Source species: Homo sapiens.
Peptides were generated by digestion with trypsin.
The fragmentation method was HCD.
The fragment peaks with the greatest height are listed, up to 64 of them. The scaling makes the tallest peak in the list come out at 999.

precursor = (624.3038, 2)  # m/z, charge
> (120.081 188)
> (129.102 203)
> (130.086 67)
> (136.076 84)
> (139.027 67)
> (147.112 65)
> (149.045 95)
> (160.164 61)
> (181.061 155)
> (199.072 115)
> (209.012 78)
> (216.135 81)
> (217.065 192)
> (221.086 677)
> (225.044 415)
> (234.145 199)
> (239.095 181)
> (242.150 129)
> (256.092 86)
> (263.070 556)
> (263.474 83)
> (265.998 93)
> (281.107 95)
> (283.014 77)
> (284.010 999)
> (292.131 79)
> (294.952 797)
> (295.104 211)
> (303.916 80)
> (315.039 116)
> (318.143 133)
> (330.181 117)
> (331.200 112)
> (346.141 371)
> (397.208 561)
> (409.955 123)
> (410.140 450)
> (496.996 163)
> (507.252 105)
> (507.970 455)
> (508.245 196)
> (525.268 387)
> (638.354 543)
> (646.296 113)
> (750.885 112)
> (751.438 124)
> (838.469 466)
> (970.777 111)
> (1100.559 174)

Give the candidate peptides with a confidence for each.
M(+15.99)DFSIIQYSK (99%)

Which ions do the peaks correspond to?
147.112 y1+, 234.145 y2+, 397.208 y3+, 525.268 y4+, 638.354 y5+, 751.438 y6+, 838.469 y7+, 1100.559 y9+, 263.070 b2+, 410.140 b3+, 129.102 y1-H2O+, 130.086 y1-NH3+, 216.135 y2-H2O+, 507.252 y4-H2O+, 508.245 y4-NH3+, 199.072 b2-CH4SO+, 346.141 b3-CH4SO+, 120.081 imm(F), 136.076 imm(Y)

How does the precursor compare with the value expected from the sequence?
With a calculated m/z of 624.3025, the error comes to +2.1 ppm.

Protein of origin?
Ciliary-associated calcium-binding coiled-coil protein 1 (CABCOCO1, Q8IVU9), residues 1 to 10.

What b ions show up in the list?
b2 and b3.